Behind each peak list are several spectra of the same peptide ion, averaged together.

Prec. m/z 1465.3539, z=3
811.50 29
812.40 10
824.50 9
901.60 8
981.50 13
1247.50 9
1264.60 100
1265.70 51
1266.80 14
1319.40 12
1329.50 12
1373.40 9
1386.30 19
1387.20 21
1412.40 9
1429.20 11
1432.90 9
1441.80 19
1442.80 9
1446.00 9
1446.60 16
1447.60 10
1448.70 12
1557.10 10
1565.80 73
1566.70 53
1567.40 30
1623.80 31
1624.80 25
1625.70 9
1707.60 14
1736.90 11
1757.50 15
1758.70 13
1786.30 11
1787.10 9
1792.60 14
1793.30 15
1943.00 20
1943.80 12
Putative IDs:
1. KWPVPTDTGGEEDTEDQGLTGDEAELFPDPSVAVGPGGPTTPK	60%
Marked peaks:
- 811.50: y9
- 981.50: y11
- 1264.60: y14
- 1623.80: y17
- 1736.90: y18
- 1319.40: y27^2
- 1786.30: y36^2
- 824.50: b7
- 1412.40: b13
- 1757.50: b16
- 1329.50: b25^2
- 1386.30: b26^2
- 1565.80: b29^2
- 1707.60: b32^2
- 1792.60: b34^2
- 1557.10: b29-NH3^2 or b29-H2O^2
- 812.40: y9 13C
- 1265.70: y14 13C
- 1624.80: y17 13C
- 1758.70: b16 13C

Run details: The specimen is from Rattus norvegicus. Peptide fragmentation: CID. The fragment scans are low resolution (about ±0.5 m/z).